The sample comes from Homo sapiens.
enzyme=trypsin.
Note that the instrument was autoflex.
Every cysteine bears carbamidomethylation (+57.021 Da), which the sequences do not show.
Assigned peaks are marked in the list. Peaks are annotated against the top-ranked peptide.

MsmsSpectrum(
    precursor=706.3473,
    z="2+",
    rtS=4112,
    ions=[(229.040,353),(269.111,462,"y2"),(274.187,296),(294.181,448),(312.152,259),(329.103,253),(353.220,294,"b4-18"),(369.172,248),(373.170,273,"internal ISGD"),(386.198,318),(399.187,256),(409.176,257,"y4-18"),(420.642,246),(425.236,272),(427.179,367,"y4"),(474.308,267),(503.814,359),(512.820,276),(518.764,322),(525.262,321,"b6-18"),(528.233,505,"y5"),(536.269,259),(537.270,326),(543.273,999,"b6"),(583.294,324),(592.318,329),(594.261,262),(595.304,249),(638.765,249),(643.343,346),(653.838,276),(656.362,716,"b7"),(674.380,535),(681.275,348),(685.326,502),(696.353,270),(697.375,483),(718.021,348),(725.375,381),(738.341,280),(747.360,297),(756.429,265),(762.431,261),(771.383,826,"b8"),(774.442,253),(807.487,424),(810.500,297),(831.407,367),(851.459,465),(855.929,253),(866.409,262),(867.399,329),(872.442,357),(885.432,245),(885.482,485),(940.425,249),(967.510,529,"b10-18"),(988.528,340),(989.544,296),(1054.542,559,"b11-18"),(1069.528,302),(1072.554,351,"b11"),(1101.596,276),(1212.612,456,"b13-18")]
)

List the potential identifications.
1. LGISGDIDLTSASY	0.99

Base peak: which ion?
mz=543.273; ion=b6; description=the first 6 residues (LGISGD), charge 1+

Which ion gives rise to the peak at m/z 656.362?
That peak, m/z 656.362, is b7: the first 7 residues (LGISGDI), charge 1+.

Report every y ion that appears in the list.
y2, y4 and y5.